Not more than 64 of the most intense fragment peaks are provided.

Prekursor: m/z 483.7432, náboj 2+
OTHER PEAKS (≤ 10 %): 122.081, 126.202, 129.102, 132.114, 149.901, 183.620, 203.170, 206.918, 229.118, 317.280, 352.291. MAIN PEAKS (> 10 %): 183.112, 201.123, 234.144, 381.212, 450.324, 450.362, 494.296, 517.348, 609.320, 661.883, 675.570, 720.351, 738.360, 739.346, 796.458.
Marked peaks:
m/z 129.102: y(1)-H2O
m/z 201.123: a(2)
m/z 229.118: b(2)
m/z 234.144: y(2)
m/z 381.212: y(3)
m/z 494.296: y(4)
m/z 609.320: y(5)
m/z 720.351: y(6)-H2O
m/z 738.360: y(6)
Best hit: EVEDLFSK, probability 0.99
Formula: C43H67N9O16; Calculated mass: 965.4706 Da; Mass error: +1.3 ppm; Matched intensity: 43%; Cleavages seen: 5 of 7

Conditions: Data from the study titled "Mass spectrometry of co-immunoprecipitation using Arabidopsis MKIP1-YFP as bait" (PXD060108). Source organism: Arabidopsis thaliana. Protein digestion was performed with trypsin. Spectra were acquired on Q Exactive. Note that fragments of known charge are reported as if singly charged.